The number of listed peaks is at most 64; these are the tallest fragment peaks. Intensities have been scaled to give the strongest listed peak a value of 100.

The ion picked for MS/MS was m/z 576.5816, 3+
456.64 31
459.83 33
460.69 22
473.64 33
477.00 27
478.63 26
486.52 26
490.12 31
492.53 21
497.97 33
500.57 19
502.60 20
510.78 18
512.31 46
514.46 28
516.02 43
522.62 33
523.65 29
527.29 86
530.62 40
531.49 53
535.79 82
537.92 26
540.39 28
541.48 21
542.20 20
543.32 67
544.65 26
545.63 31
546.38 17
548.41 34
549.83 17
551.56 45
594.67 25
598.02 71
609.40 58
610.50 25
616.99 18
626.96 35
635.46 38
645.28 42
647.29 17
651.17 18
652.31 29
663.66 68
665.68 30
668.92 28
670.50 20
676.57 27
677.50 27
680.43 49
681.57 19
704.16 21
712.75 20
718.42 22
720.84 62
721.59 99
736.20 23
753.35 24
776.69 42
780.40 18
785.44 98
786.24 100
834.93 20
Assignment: SAEDMTREQASEAM[Oxidation]R
Estimated probability: 0.99
PTMs: oxidation on M14
Theoretical neutral mass: 1726.7250 Da
Precursor mass error: -1.2 ppm
Matched intensity: 22%
Bond coverage: 8 of 14
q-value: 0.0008
Observed mass: 1726.723 Da
Stretches of unproven order: S1-A2, R7-Q9, S11-A13, M14-R15
Identified fragments:
y_13++: 785.44
y_10++: 598.02
y_11++: 663.66
y_12++: 720.84
y_5: 609.40
y_6: 680.43
b_6: 635.46
y_5 M+1: 610.50
b_13++: 704.16
y_6 M+1: 681.57

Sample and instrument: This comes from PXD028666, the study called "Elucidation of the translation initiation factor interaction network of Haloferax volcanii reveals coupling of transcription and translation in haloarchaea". Derived from Haloferax volcanii. Nickel-chelating Sepharose affinity eluates dialyzed, trypsin digested, C18 desalted; nanoLC on 50 cm C18 column, Orbitrap Velos Pro, data-dependent CID or HCD MS/MS; Proteome Discoverer SEQUEST search. Experimental condition: material: cytoplasmic extract, nickel affinity eluate; extract: His6-tag co-affinity isolation, tryptic digest. The enzyme used for digestion was trypsin. Precursors were fragmented using CID; instrument: LTQ Orbitrap Velos. Fragments were measured at unit resolution, so match them within 0.5 m/z.